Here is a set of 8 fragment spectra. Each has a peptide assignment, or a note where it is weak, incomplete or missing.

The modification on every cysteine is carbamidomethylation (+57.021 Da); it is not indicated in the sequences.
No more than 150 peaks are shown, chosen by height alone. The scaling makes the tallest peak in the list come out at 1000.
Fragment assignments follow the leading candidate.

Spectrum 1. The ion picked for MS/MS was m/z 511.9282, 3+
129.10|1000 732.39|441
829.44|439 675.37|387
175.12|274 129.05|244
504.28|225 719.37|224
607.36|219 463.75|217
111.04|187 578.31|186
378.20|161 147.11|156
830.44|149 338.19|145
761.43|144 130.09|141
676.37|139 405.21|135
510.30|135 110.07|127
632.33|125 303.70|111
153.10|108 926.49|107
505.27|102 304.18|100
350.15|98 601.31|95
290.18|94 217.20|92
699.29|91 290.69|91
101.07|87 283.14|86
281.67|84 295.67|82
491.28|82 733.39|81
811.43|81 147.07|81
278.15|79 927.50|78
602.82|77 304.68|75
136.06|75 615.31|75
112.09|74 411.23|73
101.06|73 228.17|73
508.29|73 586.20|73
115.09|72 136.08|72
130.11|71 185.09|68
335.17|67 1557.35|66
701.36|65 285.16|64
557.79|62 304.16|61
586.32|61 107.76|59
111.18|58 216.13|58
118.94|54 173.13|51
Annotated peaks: y1 +K = 147.11 | y4 +SGS = 378.20 | y5 +L = 491.28 | y6 +S = 578.31 | y7 +P = 675.37 | y7++ = 338.19 | y8 +G = 732.39 | y9 +P = 829.44 | y10 +P = 926.49 | y10++ = 463.75 | b2 +VK = 228.17 | y1-H2O = 129.10 | y1-NH3 = 130.09 | y2-H2O = 216.13 | y9-H2O = 811.43 | y11-H3PO4++ = 505.27 | b5-H3PO4 = 510.30 | b6-H3PO4 = 607.36 | b6-H3PO4++ = 304.18 | b8-H3PO4 = 761.43 | imm. Q = 101.07 | y1-H2O 13C = 130.11 | b6-H3PO4++ 13C = 304.68 | y7 13C = 676.37 | y8 13C = 733.39 | y9 13C = 830.44 | y10 13C = 927.50
Candidate: VKAQT[+79.9663]PPGPSLSGSK (confident)
Modified residues: phosphorylation on T5
Calculated mass: 1532.7600 Da
Mass error: +1.8 ppm
Share of listed intensity explained: 55%

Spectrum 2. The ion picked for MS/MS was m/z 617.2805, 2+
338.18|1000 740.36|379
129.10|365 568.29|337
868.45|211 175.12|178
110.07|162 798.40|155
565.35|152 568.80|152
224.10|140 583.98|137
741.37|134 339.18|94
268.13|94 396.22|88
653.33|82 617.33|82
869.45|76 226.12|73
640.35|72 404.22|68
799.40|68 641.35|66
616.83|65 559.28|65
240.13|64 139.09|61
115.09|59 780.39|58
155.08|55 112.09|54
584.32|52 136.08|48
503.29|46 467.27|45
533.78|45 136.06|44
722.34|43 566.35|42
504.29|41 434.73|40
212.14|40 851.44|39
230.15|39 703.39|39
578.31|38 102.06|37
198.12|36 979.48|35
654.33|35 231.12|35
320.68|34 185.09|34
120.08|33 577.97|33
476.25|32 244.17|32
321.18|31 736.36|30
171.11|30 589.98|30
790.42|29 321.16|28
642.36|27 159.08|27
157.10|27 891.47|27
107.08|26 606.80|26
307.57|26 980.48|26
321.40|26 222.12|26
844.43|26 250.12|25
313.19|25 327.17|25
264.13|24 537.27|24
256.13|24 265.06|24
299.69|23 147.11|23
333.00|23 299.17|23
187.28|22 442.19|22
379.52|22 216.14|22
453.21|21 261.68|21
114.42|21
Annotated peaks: y1 +R = 175.12 | y2 +Y = 338.18 | y3 +D = 453.21 | y5 +SL = 653.33 | y5++ = 327.17 | y6 +S = 740.36 | y7 +K = 868.45 | y7++ = 434.73 | y9++ +PT = 533.78 | b2 +S[+79.9663]P = 265.06 | y2-NH3 = 321.16 | y6-H2O = 722.34 | y8-H2O++ = 476.25 | b3-H3PO4 = 268.13 | b4-H3PO4 = 396.22 | b8-H3PO4 = 798.40 | precursor-H3PO4++ = 568.29 | int. KS-H2O = 198.12 | int. TK-H2O = 212.14 | int. KS = 216.14 | int. TK = 230.15 | imm. R-NH3 = 112.09 | imm. Y = 136.08 | y2 13C = 339.18 | precursor-H3PO4++ 13C = 568.80 | y5 13C = 654.33 | y6 13C = 741.37 | b8-H3PO4 13C = 799.40 | y7 13C = 869.45
Candidate: S[+79.9663]PTKSSLDYR (fairly confident); SPT[+79.9663]KSSLDYR (doubtful)
Modified residues: phosphorylation on S1
Calculated mass: 1232.5438 Da
Mass error: +2.1 ppm
Share of listed intensity explained: 53%

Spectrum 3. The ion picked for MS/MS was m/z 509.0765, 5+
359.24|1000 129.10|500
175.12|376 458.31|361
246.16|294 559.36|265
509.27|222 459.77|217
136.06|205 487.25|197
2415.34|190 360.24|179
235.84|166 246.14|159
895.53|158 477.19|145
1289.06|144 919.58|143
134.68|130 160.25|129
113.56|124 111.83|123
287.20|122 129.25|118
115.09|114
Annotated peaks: nothing assigned
Candidate: unidentified

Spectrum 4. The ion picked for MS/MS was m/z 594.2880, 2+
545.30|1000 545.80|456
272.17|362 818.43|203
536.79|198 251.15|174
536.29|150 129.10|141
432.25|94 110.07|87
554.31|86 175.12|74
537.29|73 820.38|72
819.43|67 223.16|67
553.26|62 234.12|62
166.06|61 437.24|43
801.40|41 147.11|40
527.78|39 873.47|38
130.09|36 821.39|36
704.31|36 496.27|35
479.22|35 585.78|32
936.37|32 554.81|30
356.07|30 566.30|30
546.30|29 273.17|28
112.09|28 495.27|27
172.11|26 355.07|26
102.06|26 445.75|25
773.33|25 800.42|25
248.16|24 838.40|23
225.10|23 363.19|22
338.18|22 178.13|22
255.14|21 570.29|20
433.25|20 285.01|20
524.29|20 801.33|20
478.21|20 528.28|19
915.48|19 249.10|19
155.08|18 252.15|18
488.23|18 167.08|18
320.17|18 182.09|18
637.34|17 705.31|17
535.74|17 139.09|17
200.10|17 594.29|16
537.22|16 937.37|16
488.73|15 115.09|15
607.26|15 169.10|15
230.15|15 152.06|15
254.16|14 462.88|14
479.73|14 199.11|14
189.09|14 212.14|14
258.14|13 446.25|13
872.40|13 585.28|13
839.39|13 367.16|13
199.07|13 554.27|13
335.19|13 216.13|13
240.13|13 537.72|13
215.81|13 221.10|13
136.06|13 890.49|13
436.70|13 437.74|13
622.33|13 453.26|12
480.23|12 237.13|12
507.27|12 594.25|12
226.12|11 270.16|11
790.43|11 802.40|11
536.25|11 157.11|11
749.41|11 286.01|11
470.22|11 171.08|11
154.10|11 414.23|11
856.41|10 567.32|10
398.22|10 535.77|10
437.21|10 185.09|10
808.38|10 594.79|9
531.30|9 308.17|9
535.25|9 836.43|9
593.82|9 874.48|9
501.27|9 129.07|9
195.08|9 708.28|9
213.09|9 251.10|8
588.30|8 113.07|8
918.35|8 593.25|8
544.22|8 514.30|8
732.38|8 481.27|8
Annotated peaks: y1 +R = 175.12 | y2 +P = 272.17 | b2 +QA = 200.10 | b4 +PR = 453.26 | b5 +A = 524.29 | b7 +PQ = 749.41 | y1-H2O = 157.11 | y2-H2O = 254.16 | y2-NH3 = 255.14 | y5-H3PO4 = 566.30 | y6-H3PO4 = 637.34 | y7-H2O++ = 437.21 | y8-H3PO4 = 890.49 | y8-H3PO4++ = 445.75 | y9-H3PO4++ = 481.27 | b2-H2O = 182.09 | b5-NH3 = 507.27 | b7-NH3 = 732.38 | b8-H3PO4 = 818.43 | b9-H3PO4 = 915.48 | a2 = 172.11 | precursor-H3PO4++ = 545.30 | precursor-H2O++ = 585.28 | precursor-NH3++ = 585.78 | precursor++ = 594.29 | int. AP = 169.10 | int. PQ = 226.12 | imm. R-NH3 = 112.09 | y2 13C = 273.17 | y8-H3PO4++ 13C = 446.25 | precursor-H3PO4++ 13C = 545.80 | precursor-H3PO4++ 13C2 = 546.30 | precursor++ 13C = 594.79 | b8-H3PO4 13C = 819.43
Candidate: QAPRAPQS[+79.9663]PR (confident)
Modified residues: phosphorylation on S8
Calculated mass: 1186.5608 Da
Mass error: +0.5 ppm
Share of listed intensity explained: 46%

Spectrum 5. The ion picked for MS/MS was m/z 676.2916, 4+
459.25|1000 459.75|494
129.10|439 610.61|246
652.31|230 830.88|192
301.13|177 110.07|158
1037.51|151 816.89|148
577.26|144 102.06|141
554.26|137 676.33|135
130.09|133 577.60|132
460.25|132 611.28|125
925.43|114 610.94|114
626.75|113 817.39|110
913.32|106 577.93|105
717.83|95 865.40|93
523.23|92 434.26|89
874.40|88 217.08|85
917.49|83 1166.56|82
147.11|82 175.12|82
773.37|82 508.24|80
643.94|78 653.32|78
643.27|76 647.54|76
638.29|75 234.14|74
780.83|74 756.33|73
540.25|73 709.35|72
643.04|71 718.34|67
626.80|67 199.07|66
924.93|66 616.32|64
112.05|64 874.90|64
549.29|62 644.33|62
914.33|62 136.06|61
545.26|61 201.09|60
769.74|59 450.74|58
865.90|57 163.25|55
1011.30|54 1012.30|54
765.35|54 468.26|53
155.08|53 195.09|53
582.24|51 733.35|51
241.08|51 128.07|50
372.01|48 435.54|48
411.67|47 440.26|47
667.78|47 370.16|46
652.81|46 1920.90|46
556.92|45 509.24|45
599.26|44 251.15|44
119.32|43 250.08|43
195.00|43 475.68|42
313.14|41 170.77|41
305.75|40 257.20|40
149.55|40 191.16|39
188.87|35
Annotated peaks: y1 +K = 147.11 | y2 +S = 234.14 | y4 +SL = 434.26 | y5 +D = 549.29 | y10 = 1037.51 | y11 +E = 1166.56 | y12++ +H = 652.31 | y14++ +EI = 773.37 | y15++ +S = 816.89 | y16++ +D = 874.40 | y17++ +T = 924.93 | y1-H2O = 129.10 | y1-NH3 = 130.09 | y16-H2O++ = 865.40 | b5-H3PO4 = 540.25 | b7-H3PO4 = 756.33 | int. EIHE = 509.24 | imm. E = 102.06 | imm. H = 110.07 | y12++ 13C = 652.81 | y15++ 13C = 817.39 | y16-H2O++ 13C = 865.90 | y16++ 13C = 874.90 | y17++ 13C = 925.43
Candidate: QRGS[+79.9663]ETDTDSEIHESASDKDSLSK (leaning); QRGSET[+79.9663]DTDSEIHESASDKDSLSK (doubtful)

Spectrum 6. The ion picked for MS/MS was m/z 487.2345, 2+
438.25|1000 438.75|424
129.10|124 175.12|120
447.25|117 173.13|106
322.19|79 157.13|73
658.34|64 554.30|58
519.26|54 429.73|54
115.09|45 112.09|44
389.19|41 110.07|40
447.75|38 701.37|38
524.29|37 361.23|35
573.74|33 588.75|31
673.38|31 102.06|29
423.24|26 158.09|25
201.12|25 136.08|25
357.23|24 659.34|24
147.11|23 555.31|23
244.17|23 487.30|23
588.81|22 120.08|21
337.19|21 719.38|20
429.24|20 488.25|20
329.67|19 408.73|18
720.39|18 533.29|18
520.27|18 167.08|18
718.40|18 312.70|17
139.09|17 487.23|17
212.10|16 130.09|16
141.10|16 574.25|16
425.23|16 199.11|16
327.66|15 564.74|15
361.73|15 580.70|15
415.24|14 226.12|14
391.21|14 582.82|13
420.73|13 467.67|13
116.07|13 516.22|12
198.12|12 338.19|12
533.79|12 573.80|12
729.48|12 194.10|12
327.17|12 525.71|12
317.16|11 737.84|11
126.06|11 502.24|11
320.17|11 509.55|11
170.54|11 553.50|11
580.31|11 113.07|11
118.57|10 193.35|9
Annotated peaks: nothing assigned
Candidate: none found

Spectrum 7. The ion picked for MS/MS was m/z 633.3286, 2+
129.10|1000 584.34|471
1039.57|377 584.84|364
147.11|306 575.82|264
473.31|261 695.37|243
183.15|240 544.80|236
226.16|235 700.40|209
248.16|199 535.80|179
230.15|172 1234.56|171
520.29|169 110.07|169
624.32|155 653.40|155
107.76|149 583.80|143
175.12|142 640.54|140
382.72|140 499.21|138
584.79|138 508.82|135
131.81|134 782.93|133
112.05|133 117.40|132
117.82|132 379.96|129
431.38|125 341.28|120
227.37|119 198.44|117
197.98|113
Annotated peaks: y1 +K = 147.11 | y2 +T = 248.16 | y4 +PK = 473.31 | b2 +KP = 226.16 | y1-H2O = 129.10 | y2-H2O = 230.15 | y7-H3PO4 = 700.40 | y10-H3PO4 = 1039.57 | y10-H3PO4++ = 520.29 | b7-H3PO4 = 695.37 | precursor-H3PO4++ = 584.34 | precursor-H2O++ = 624.32 | precursor-H3PO4++ 13C = 584.84
Candidate: KPIETGS[+79.9663]PKTK (fairly confident); KPIET[+79.9663]GSPKTK (doubtful)
Modified residues: phosphorylation on S7
Calculated mass: 1264.6428 Da
Mass error: -0.1 ppm
Share of listed intensity explained: 51%

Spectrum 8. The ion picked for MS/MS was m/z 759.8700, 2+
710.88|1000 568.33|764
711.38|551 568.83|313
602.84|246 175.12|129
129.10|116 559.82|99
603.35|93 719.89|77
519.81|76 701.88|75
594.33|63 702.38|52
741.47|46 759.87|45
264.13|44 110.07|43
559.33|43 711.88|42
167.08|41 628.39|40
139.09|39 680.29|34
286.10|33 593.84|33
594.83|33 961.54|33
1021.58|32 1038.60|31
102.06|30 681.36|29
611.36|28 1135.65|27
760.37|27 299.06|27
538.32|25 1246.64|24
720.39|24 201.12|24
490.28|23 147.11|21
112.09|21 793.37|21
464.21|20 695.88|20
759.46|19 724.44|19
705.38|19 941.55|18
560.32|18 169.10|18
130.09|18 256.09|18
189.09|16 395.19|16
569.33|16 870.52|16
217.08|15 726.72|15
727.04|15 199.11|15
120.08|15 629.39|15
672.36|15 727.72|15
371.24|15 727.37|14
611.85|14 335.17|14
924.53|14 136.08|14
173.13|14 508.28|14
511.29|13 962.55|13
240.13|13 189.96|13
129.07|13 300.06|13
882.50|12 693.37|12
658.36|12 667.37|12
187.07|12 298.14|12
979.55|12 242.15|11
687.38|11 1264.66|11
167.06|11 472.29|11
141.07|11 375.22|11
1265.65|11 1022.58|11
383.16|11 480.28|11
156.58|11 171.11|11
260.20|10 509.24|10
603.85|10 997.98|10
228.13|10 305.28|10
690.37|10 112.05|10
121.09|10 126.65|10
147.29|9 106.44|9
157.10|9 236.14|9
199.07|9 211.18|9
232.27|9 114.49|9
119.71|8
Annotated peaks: y1 +R = 175.12 | y5 = 628.39 | y6 +L = 741.47 | y6++ = 371.24 | y7 +E = 870.52 | y8 +A = 941.55 | y9 +P = 1038.60 | y9++ = 519.81 | y10 +P = 1135.65 | y10++ = 568.33 | b2 +SE = 217.08 | y5-NH3 = 611.36 | y6-NH3 = 724.44 | y8-NH3 = 924.53 | y9-NH3 = 1021.58 | y9-NH3++ = 511.29 | y10-H2O++ = 559.33 | y10-NH3++ = 559.82 | y11-H3PO4++ = 602.84 | y12-H3PO4++ = 667.37 | b2-H2O = 199.07 | b3-H3PO4 = 286.10 | b4-H3PO4 = 383.16 | b7-H3PO4 = 680.29 | b8-H3PO4 = 793.37 | b12-H3PO4 = 1246.64 | a2 = 189.09 | precursor-H3PO4++ = 710.88 | precursor++ = 759.87 | int. PA = 169.10 | int. SL-CO = 173.13 | int. SL = 201.12 | int. PAE = 298.14 | int. PPAE = 395.19 | int. PPAEL = 508.28 | imm. E = 102.06 | imm. R-NH3 = 112.09 | y10-NH3++ 13C = 560.32 | y10++ 13C = 568.83 | y10++ 13C2 = 569.33 | y11-H3PO4++ 13C = 603.35 | y11-H3PO4++ 13C2 = 603.85 | y5 13C = 629.39 | precursor-H3PO4++ 13C = 711.38 | precursor-H3PO4++ 13C2 = 711.88 | precursor++ 13C = 760.37 | y9-NH3 13C = 1022.58
Candidate: SES[+79.9663]PPAELPSLRR (confident)
Modified residues: phosphorylation on S3
Calculated mass: 1517.7239 Da
Mass error: +1.0 ppm
Share of listed intensity explained: 74%

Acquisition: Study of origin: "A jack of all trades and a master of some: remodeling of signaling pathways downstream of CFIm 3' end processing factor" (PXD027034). Source organism: Homo sapiens. Note that the instrument was Q Exactive HF.